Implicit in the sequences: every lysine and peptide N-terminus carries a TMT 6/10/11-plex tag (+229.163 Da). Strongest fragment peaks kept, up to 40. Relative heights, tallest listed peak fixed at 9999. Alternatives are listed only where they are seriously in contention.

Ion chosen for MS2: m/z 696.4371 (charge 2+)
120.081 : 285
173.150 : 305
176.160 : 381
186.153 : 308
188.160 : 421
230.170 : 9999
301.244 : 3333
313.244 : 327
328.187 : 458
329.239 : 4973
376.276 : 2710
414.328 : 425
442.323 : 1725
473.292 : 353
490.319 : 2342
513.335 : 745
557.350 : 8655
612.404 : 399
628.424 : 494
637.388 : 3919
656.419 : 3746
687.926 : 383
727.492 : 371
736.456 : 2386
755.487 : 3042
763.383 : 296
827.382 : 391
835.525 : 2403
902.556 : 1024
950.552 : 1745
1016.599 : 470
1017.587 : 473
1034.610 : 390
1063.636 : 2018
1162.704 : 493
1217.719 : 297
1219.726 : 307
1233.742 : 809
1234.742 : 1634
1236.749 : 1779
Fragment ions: y1 +K (376.276), y2 +N (490.319), y3 +F (637.388), y4 +V (736.456), y5 +V (835.525), y6 +D (950.552), y7 +I (1063.636), b1 +V (329.239), b2 +I (442.323), b3 +D (557.350), b4 +V (656.419), b5 +V (755.487), b6 +F (902.556), b7 +N (1016.599), y2-NH3 (473.292), a1 (301.244), a2 (414.328), a4 (628.424), a5 (727.492), prec-NH3^2+ (687.926), int. IDV (328.187), Imm-F (120.081), intact tag (230.170)
First choice: VIDVVFNK (confidence 99%)
Modifications: only the fixed ones; Molecular formula: C60[13C]8H112N12[15N]2O16; Monoisotopic mass: 1390.8590 Da; Mass error: +0.5 ppm; Intensity explained: 85%; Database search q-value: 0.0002; Neutral mass: 1390.860 Da

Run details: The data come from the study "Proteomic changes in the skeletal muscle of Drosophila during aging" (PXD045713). Taxonomy: Drosophila melanogaster. The sample: run type: fraction series; strain: w1118; material: thorax (skeletal muscle), male; mixed conditions: age 1 week and 8 weeks; fraction: 8. The sample was digested using trypsin. Instrument: Orbitrap Fusion; fragmentation: HCD.